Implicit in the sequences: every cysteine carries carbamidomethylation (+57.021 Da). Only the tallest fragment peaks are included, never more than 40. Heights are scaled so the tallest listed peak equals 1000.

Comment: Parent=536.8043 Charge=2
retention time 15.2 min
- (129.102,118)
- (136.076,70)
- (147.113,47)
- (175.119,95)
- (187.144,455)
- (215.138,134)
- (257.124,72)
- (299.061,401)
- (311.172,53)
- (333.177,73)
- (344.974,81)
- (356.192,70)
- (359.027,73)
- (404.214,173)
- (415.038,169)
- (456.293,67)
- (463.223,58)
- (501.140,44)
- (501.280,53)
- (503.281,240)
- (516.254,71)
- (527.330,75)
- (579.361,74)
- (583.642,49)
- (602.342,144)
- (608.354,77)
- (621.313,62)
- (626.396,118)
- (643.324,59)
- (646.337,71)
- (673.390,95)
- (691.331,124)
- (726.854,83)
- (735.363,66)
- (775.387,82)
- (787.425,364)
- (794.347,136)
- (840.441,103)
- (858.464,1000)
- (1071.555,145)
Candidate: TIANAVVAADK
Match confidence: 99%
Theoretical neutral mass: 1071.5924 Da
Error: +1.5 ppm
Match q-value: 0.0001
Species: Chlamydomonas reinhardtii
Neutral mass: 1071.594 Da
Residues whose order the peaks leave open: T1-I2, A9-D10
Ions assigned: 147.113 = y1, 333.177 = y3, 404.214 = y4, 503.281 = y5, 602.342 = y6, 673.390 = y7, 787.425 = y8, 858.464 = y9, 215.138 = b2, 129.102 = y1-18, 840.441 = y9-18, 187.144 = a2, 257.124 = int ANA, 356.192 = int ANAV

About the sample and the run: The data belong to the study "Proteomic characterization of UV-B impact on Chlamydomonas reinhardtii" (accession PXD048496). The biological material was derived from Chlamydomonas reinhardtii. The sample: material: cells, membrane-enriched pellet; treatment: control (UV-B blocked); time: 16 h; medium: High Salt Medium. Enzymatic digestion was performed using trypsin. Instrument used: Q Exactive HF.